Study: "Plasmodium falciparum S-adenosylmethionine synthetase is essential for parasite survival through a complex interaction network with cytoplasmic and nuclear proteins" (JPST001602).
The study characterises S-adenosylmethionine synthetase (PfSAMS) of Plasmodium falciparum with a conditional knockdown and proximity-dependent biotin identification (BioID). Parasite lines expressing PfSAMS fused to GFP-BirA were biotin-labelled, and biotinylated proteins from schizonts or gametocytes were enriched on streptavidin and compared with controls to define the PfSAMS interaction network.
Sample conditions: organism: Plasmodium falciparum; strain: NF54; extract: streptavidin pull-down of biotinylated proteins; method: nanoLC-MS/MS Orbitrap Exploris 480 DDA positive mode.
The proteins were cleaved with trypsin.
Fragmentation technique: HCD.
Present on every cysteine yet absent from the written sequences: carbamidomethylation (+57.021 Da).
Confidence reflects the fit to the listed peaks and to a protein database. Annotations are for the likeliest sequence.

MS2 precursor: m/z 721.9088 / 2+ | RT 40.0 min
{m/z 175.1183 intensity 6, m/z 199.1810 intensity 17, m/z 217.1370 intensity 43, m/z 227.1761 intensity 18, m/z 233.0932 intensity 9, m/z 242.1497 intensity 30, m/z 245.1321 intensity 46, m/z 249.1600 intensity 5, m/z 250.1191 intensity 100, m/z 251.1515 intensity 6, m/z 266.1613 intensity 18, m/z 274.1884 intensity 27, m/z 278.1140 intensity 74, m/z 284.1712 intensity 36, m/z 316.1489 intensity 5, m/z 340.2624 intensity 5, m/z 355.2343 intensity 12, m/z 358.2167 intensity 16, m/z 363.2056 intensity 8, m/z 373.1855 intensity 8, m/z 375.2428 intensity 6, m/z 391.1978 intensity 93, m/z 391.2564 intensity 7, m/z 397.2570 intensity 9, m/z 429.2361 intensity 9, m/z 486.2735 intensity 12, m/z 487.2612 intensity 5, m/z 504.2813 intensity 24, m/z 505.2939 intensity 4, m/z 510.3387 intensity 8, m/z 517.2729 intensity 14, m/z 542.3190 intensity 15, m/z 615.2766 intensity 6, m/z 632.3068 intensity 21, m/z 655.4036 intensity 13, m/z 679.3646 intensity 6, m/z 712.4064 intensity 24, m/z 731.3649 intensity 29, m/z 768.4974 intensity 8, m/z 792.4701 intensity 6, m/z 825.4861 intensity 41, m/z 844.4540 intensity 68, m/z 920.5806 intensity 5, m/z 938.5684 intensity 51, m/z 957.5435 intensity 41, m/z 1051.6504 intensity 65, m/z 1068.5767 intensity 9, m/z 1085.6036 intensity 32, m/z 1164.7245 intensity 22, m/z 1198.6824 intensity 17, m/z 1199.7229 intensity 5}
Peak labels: 175.12 = y1+, 217.14 = a2+, 245.13 = b2+, 274.19 = y2+, 355.23 = internal-LLQ, 358.22 = b3+, 486.27 = b4+, 517.27 = y4+, 615.28 = y5-NH3+, 632.31 = y5+, 731.36 = y6+, 844.45 = y7+, 957.54 = y8+, 1068.58 = y9-NH3+, 1085.60 = y9+, 1198.68 = y10+
Best match: MLLQILVDQDVR (99%)
Modifications: none | Molecular formula: C63H111N17O19S | Theoretical neutral mass: 1441.7963 Da | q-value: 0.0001
Probable co-eluting peptide: NYIIILSDIIHK [z=2] - 278.11 = b2+, 284.17 = y2+, 391.20 = b3+, 397.26 = y3+, 504.28 = b4+, 510.34 = y4+, 825.49 = y7+, 938.57 = y8+, 1051.65 = y9+